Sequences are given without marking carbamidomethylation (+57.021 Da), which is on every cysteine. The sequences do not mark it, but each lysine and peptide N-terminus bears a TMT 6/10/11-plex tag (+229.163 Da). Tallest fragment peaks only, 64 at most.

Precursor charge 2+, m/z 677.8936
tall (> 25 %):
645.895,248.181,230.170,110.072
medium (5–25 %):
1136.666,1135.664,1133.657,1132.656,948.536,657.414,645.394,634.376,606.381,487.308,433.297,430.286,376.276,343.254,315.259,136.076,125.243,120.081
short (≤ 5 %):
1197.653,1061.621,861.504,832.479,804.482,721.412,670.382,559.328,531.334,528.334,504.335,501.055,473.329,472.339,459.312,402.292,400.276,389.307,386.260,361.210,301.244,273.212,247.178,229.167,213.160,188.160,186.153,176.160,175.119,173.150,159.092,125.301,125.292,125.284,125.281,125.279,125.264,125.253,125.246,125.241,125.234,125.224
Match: ISGFPTM(ox)K 0.98
Elemental formula: C56[13C]8H105N11[15N]2O16S; Mass error: -0.4 ppm; Share of listed intensity explained: 50%; Source protein: Protein disulfide isomerase family A, member 5 (PDIA5, A0A8C5FN34); Protein positions: 388-395
Marked peaks:
m/z 376.276: y1
m/z 721.412: y4
m/z 361.210: y4++
m/z 343.254: b1
m/z 430.286: b2
m/z 487.308: b3
m/z 634.376: b4
m/z 832.479: b6
m/z 657.414: y4-CH4SO
m/z 861.504: y6-CH4SO
m/z 948.536: y7-CH4SO
m/z 315.259: a1
m/z 402.292: a2
m/z 459.312: a3
m/z 606.381: a4
m/z 804.482: a6
m/z 645.895: p-CH4SO++
m/z 120.081: imm. F
m/z 230.170: cleaved tag

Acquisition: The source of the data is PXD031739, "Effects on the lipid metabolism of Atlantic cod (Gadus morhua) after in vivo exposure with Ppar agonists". The specimen is from Gadus morhua. Conditions of this sample: material: liver. Proteins were digested with trypsin. Precursors were fragmented using HCD; instrument: Q Exactive.